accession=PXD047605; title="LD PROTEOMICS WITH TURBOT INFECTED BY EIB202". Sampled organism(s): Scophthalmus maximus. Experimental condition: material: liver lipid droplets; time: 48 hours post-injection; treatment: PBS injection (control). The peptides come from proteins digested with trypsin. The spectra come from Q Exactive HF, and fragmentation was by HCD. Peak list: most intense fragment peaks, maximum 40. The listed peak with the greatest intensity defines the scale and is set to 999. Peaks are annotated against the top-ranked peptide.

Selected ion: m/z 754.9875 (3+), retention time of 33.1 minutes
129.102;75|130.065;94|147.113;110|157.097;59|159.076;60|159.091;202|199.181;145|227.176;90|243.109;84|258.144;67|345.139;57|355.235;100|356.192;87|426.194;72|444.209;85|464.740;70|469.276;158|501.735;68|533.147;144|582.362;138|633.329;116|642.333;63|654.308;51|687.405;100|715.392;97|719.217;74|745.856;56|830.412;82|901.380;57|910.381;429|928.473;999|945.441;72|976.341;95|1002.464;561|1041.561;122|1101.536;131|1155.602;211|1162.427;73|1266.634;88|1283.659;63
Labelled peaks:
147.113 y_1 +K
715.392 y_7
830.412 y_8 +D
945.441 y_9 +D
1002.464 y_10 +G
501.735 y_10++
1101.536 y_11 +V
910.381 y_16++
157.097 b_2 +VG
258.144 b_3 +T
444.209 b_5 +GE
976.341 b_9
1162.427 b_10 +W
901.380 y_16-H2O++
426.194 b_5-H2O
129.102 a_2
159.076 int(GT)
345.139 int(GTGE)
533.147 int(PC(cam)C(cam)D)
159.091 W immonium
Peptide: VGTGEPC(cam)C(cam)DWVGDDGAGHFVK (99%)
Chemical formula: C96H139N27O33S2
Intensity explained: 47%
Backbone bonds with an ion: 10 of 20
From protein: 6-phosphogluconate dehydrogenase, decarboxylating (F2P81_011705, A0A6A4SQW3)
Observed mass: 2261.941 Da
Residues whose order the peaks leave open: V1-G2, G4-E5, P6-D9, G15-V20
Another precursor seems to contribute: IIQNLPDNDLVQK (2+), giving b_2 227.176, b_3 355.235, b_4 469.276, b_5 582.362, y_8 928.473, y_9 1041.561, y_10 1155.602, y_11 1283.659